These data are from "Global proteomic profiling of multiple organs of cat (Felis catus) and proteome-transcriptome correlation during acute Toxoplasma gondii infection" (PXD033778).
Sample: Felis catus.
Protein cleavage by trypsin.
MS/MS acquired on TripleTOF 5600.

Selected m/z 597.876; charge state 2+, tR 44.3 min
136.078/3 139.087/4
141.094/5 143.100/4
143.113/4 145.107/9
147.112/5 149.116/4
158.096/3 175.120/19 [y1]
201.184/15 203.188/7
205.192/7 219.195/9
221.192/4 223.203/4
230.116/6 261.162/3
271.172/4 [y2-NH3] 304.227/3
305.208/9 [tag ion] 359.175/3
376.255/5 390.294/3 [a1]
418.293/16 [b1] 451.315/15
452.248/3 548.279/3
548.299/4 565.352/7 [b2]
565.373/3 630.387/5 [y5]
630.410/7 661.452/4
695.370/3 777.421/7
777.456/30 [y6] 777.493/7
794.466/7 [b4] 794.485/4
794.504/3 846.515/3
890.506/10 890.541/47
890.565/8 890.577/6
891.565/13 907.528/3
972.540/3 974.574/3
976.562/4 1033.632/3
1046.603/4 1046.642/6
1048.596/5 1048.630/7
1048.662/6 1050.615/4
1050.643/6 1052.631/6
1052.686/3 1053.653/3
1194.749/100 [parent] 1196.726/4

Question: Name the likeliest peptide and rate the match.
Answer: (+304.21)-LFTQILR
Confidence: good

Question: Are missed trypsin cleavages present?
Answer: None.